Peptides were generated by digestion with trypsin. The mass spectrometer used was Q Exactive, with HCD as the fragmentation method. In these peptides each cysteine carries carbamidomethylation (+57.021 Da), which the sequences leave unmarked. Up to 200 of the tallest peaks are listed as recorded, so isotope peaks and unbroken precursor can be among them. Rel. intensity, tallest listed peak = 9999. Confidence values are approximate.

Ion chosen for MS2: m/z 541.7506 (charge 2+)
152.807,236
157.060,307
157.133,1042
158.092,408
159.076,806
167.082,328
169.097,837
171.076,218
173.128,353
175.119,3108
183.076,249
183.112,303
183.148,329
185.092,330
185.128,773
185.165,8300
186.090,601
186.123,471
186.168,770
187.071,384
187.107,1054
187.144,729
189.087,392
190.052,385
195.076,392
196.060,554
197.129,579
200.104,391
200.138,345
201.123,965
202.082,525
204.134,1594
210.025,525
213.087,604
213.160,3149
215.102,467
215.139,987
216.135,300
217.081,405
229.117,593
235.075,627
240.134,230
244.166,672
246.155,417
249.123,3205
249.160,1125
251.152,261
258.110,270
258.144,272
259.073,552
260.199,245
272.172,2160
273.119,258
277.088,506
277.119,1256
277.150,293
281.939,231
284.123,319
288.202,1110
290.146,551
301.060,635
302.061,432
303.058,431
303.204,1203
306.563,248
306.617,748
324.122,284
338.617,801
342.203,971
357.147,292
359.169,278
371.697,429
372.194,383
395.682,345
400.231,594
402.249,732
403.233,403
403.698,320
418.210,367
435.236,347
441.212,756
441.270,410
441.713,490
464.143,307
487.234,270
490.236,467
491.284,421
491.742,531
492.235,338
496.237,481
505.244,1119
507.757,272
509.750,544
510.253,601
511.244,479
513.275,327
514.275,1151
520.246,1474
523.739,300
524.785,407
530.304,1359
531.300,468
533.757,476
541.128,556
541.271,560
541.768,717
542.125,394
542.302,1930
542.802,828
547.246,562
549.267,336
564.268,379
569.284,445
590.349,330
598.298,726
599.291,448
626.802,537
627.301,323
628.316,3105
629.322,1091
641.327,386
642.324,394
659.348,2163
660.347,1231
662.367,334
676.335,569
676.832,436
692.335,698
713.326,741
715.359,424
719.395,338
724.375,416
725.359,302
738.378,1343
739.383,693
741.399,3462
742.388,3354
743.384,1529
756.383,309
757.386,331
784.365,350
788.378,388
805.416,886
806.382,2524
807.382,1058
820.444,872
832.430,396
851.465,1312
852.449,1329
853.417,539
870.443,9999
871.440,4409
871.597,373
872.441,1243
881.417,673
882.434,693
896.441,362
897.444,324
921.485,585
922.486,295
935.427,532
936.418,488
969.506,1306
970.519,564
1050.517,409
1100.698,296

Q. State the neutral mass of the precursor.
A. That works out to 1081.487 Da: (m/z − 1.00728) × 2.

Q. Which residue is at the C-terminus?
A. R, arginine.

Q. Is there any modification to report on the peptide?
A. Yes, the peptide bears oxidation on M3.

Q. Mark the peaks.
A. 175.119 y1 +R, 288.202 y2 +L, 402.249 y3 +N, 530.304 y4 +Q, 659.348 y5 +E, 806.382 y6 +M(+15.99), 403.698 y6^2+, 935.427 y7 +E, 277.119 b2 +FE, 158.092 y1-NH3, 513.275 y4-NH3, 642.324 y5-NH3, 742.388 y6-CH4SO, 788.378 y6-H2O, 371.697 y6-CH4SO^2+, 249.123 a2, 509.750 p-CH4SO^2+, 510.253 p-CH4SO^2+ M+1, 660.347 y5 M+1, 807.382 y6 M+1

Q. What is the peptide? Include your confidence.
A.
1) FEM(+15.99)EQNLR (0.99)
Further peaks fit a co-eluting peptide: LVEINNQPR (2+, m/z 541.80): 213.160 b2, 272.172 y2, 342.203 b3, 400.231 y3, 514.275 y4, 628.316 y5, 741.399 y6, 870.443 y7, 969.506 y8